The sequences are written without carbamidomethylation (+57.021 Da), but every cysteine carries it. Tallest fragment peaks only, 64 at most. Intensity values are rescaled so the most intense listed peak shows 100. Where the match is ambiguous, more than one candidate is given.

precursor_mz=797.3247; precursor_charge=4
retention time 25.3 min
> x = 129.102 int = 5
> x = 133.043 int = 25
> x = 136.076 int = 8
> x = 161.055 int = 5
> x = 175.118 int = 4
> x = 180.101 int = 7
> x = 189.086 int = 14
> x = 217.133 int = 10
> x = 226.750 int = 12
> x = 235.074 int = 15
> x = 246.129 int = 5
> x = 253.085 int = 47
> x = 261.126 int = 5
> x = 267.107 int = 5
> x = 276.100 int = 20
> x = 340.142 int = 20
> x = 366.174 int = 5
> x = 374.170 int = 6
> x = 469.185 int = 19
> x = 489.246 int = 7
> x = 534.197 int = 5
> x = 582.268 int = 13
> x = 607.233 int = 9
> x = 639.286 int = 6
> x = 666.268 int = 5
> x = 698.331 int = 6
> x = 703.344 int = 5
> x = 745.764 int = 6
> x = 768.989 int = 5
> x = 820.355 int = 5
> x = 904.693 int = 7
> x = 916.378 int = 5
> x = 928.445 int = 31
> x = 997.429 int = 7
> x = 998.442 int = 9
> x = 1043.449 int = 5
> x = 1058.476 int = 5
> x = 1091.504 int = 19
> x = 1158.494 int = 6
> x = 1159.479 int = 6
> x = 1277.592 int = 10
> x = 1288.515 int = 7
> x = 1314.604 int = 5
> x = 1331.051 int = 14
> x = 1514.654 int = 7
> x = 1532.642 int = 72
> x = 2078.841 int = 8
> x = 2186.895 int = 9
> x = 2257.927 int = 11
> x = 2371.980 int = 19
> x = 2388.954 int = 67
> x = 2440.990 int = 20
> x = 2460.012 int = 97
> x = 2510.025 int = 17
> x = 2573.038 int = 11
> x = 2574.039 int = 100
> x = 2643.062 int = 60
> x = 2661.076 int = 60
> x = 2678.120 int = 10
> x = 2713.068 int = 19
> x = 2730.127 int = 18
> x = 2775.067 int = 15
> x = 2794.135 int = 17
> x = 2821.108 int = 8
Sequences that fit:
1. MAHELGYNLGIDHDRDSCSCGANSCIM(ox)S, very likely, 90%
Mods: oxidation on M27 | Chemical formula: C125H196N40O48S5 | Theoretical neutral mass: 3185.2729 Da | Bonds covered: 11 of 27 | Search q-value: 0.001 | From protein: BATXSVMPII5 (A0A1L8D675) | Position in protein: 328-355 | Observed mass: 3185.270 Da | Order not shown by the fragments: M1-H3, Y7-D12, H13-G21, M27-S28
Matched peaks: imm(C(cam)) (133.043), imm(Y) (136.076), y2-CH4SO (189.086), y2-H2O (235.074), y2 (253.085), int(IM(ox)) (261.126), int(HE) (267.107), b3 (340.142), y3 (366.174), b4 (469.185), b5 (582.268), b6 (639.286), b12 (1314.604), b24(2+) (1331.051), b21 (2388.954), b22 (2460.012), b23 (2574.039), b24-H2O (2643.062), b24 (2661.076), b25 (2821.108)

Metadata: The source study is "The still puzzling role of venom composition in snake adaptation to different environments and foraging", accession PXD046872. The sample: material: venom (pooled per species); extract: in-solution tryptic digest (FASP); setting: wild-caught, Amazon rainforest. Proteins were proteolysed with trypsin. The data come from Orbitrap Exploris 480.